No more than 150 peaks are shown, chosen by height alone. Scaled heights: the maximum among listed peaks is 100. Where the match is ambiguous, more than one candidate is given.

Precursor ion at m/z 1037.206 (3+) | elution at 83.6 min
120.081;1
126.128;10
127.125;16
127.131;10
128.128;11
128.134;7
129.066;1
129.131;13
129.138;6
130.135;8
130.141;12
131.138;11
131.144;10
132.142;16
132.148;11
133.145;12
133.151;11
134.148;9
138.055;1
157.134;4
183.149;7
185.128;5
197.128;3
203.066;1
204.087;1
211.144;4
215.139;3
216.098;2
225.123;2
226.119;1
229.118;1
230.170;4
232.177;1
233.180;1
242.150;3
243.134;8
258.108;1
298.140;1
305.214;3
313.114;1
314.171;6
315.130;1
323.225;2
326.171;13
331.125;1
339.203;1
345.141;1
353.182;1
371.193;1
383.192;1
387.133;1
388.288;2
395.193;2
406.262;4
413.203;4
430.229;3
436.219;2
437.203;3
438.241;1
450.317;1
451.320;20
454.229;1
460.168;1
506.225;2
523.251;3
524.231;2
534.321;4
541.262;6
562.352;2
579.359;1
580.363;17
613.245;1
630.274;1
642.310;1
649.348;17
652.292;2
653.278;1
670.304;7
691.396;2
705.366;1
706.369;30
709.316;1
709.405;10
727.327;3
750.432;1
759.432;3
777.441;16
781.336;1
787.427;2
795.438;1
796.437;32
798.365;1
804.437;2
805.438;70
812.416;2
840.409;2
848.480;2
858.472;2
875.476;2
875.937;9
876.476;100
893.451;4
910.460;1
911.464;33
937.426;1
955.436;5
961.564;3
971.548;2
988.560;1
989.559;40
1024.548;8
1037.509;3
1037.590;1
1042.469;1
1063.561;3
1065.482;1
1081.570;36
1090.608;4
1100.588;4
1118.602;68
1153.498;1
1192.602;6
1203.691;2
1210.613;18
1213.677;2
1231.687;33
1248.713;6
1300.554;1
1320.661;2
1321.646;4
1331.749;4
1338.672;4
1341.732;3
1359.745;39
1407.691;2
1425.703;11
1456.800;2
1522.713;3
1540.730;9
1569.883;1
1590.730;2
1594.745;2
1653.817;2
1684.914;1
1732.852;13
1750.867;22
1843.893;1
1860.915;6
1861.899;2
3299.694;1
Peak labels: 451.32 y1, 580.36 y2, 709.41 y3, 796.44 y4, 911.46 y5, 1024.55 y6, 1081.57 y7, 1210.61 y8, 1338.67 y9, 1425.70 y10, 1540.73 y11, 1653.82 y12, 1750.87 y13, 875.94 y13(2+), 406.26 b1, 534.32 b2, 649.35 b3, 706.37 b4, 805.44 b5, 876.48 b6, 989.56 b7, 1118.60 b8, 1231.69 b9, 1359.75 b10, 1456.80 b11, 1569.88 b12, 1684.91 b13, 562.35 y2-H2O, 691.40 y3-H2O, 893.45 y5-H2O, 1063.56 y7-H2O, 1192.60 y8-H2O, 1320.66 y9-H2O, 1321.65 y9-NH3, 1407.69 y10-H2O, 1522.71 y11-H2O, 1732.85 y13-H2O, 1860.92 y14-H2O, 787.43 b5-H2O, 858.47 b6-H2O, 971.55 b7-H2O, 1100.59 b8-H2O, 1213.68 b9-H2O, 1341.73 b10-H2O, 777.44 a5, 848.48 a6, 961.56 a7, 1090.61 a8, 1203.69 a9, 1331.75 a10, 157.13 internal-AL-CO, 183.15 internal-PL-CO, 185.13 internal-AL, 203.07 internal-N[+0.9840]S, 211.14 internal-PL, 215.14 internal-LE-CO, 216.10 internal-SQ, 225.12 internal-LE-H2O, 226.12 internal-QP, 229.12 internal-LN[+0.9840], 242.15 internal-IQ, 243.13 internal-LE, 258.11 internal-QE, 313.11 internal-N[+0.9840]SQ-H2O, 314.17 internal-ALE, 315.13 internal-QEG, 326.17 internal-PLN[+0.9840], 331.13 internal-N[+0.9840]SQ, 339.20 internal-IQP, 345.14 internal-SQE, 353.18 internal-EIQ-H2O, 371.19 internal-EIQ, 413.20 internal-PLN[+0.9840]S, 454.23 internal-QPLN[+0.9840], 460.17 internal-N[+0.9840]SQE, 541.26 internal-PLN[+0.9840]SQ, 670.30 internal-PLN[+0.9840]SQE, 305.21 whole tag, 126.13 reporter ion, 127.13 reporter ion, 127.13 reporter ion, 128.13 reporter ion, 128.13 reporter ion, 129.13 reporter ion, 129.14 reporter ion, 130.14 reporter ion, 130.14 reporter ion, 131.14 reporter ion, 131.14 reporter ion, 132.14 reporter ion, 132.15 reporter ion, 133.15 reporter ion, 133.15 reporter ion, 134.15 reporter ion
Candidates:
#1 [+304.2071]-TQDGVALEIQPLN[+0.9840]SQEGLDSEEK[+304.2071] (confidence 0.99)
Formula: C120[13C]14H219N29[15N]4O50; Bond coverage: 22 of 22; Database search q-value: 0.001; Precursor neutral mass: 3108.596 Da; Order not fixed by the main ion series: none

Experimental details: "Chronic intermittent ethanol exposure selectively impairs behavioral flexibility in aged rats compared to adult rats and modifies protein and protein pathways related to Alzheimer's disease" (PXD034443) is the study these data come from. The sample analysed here came from Rattus norvegicus. Sample details: material: hippocampus; time: young adult (8 weeks old at start); tmt mix: ethanol gavage and water gavage rats; fraction: 11. Digested with trypsin. Spectra from Q Exactive HF.